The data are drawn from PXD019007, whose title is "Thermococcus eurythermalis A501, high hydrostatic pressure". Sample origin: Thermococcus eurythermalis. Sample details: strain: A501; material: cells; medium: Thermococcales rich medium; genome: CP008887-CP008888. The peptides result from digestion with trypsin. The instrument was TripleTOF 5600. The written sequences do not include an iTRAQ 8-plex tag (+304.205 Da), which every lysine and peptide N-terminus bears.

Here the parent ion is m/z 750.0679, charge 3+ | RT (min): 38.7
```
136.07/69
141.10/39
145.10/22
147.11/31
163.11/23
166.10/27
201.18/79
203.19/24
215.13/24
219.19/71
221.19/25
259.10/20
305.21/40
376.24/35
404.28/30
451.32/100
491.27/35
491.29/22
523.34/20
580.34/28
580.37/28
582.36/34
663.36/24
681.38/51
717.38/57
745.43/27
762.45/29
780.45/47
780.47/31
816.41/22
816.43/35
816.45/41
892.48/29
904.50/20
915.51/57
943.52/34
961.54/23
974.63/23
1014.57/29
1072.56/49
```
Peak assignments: y1+ 451.32; y2+ 582.36; y3+ 745.43; y4+ 892.48; b3+ 580.34; b4+ 681.38; b5+ 780.45; b6+ 943.52; b7+ 1072.56; b4-H2O+ 663.36; b5-H2O+ 762.45; imm. Y 136.07; whole tag 305.21
Possible identities:
1. AFGTVYEVNAFYMK (99%)
Calculated mass: 2247.1859 Da
Intensity explained: 39%
Species: Thermococcus eurythermalis
Precursor neutral mass: 2247.182 Da
Residues the ladder does not order: A1-G3, V8-A10